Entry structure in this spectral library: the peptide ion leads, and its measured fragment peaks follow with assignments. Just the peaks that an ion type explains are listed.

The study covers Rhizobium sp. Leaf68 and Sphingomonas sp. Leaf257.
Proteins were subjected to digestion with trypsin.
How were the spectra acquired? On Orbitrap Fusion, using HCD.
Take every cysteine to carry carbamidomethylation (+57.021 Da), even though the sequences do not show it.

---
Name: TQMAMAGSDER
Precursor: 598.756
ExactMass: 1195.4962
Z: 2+
peak_mz: [230.112, 304.151, 432.187, 563.230, 634.274, 635.286, 765.308, 836.367]
relInt: [100, 46, 10, 37, 30, 18, 22, 25]
annotation: ["b2+", "y2+", "b4+", "b5+", "b6+", "b6+ isotope", "y7+", "y8+"]
Assignment confidence: 99%

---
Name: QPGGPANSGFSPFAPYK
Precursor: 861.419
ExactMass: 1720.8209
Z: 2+
peak_mz: [283.131, 389.177, 407.234, 478.261, 722.364, 797.376, 809.426, 1013.507, 1100.539]
relInt: [16, 8, 100, 20, 32, 7, 16, 16, 11]
annotation: ["b3+", "int GFSP", "y3+", "y4+", "y6+", "y16++", "y7+", "y9+", "y10+"]
Assignment confidence: 99%